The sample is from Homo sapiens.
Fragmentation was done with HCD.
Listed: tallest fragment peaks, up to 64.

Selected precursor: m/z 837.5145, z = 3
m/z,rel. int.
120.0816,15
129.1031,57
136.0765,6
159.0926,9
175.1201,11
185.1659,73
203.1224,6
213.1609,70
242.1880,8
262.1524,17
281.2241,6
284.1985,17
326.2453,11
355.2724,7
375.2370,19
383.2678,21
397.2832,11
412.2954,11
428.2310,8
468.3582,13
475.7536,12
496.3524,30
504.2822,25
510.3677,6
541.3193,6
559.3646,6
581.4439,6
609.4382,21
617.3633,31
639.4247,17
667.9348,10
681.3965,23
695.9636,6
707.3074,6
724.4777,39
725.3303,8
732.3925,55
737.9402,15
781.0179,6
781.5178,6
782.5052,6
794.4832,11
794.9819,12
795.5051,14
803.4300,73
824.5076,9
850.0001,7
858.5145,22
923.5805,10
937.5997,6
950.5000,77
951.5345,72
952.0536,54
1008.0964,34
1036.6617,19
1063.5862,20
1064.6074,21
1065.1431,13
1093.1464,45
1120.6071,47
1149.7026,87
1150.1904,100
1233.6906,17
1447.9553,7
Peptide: LVLGLLWQIIKIGLFADIELSR, probability 0.99
Mods: none; Elemental formula: C121H200N28O29; Calculated mass: 2509.5036 Da; Backbone bonds with an ion: 20 of 21; Protein match: Plastin-3 (PLS3, P13797); Protein's organism: Homo sapiens; Observed mass: 2509.522 Da; Order not shown by the fragments: L1-V2
Annotation: 120.0816 -> imm. F, 159.0926 -> imm. W, 175.1201 -> y1+, 185.1659 -> a2+, 213.1609 -> b2+, 242.1880 -> IK internal, 262.1524 -> y2+, 284.1985 -> LGL internal, 326.2453 -> b3+, 355.2724 -> a4+, 375.2370 -> y3+, 383.2678 -> b4+, 397.2832 -> LGLL internal, 412.2954 -> IKIG internal, 428.2310 -> LWQ internal, 468.3582 -> a5+, 475.7536 -> y8++, 496.3524 -> b5+, 504.2822 -> y4+, 541.3193 -> LLWQ internal, 581.4439 -> a6+, 609.4382 -> b6+, 617.3633 -> y5+, 639.4247 -> b11++, 681.3965 -> y12++, 695.9636 -> b12++, 724.4777 -> b13++, 732.3925 -> y6+, 737.9402 -> y13++, 781.0179 -> b14++, 781.5178 -> b14++ M+1, 794.4832 -> y14++, 794.9819 -> y14++ M+1, 803.4300 -> y7+, 850.0001 -> y15-NH3++, 858.5145 -> y15++, 923.5805 -> b8+, 950.5000 -> y8+, 1008.0964 -> y17++, 1036.6617 -> b9+, 1063.5862 -> y9+, 1093.1464 -> y19++, 1120.6071 -> y10+, 1233.6906 -> y11+, 1447.9553 -> b13+